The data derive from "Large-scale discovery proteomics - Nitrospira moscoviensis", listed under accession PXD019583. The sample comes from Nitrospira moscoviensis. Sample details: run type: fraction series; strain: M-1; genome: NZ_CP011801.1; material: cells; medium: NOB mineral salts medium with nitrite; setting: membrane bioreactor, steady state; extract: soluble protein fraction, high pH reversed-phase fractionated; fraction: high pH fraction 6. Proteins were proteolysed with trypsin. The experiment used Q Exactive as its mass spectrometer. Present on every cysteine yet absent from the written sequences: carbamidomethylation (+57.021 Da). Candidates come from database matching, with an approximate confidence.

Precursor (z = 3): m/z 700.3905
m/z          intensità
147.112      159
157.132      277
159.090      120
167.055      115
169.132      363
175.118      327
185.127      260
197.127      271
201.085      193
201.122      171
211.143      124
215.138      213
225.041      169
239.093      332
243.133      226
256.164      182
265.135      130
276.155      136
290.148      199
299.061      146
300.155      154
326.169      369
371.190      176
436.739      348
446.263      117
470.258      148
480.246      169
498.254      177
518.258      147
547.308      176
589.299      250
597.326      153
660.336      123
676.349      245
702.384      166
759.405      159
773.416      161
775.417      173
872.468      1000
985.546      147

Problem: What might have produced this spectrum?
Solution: AAFLDAIAVLELPVETAVEK (prob. 99%)

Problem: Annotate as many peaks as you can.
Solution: 147.112 (y1); 256.164 (AIA internal); 276.155 (y2); 290.148 (b3); 300.155 (LDA internal); 326.169 (PVE internal); 371.190 (DAIA internal); 436.739 (y8^2); 446.263 (y4); 498.254 (PVETA internal); 518.258 (b5); 547.308 (y5); 589.299 (b6); 597.326 (PVETAV internal); 676.349 (y6); 702.384 (b7); 773.416 (b8); 775.417 (y7); 872.468 (y8); 985.546 (y9)

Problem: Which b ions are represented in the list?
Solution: b3, b5, b6, b7 and b8.

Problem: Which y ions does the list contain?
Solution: y1, y2, y4, y5, y6, y7, y8 and y9.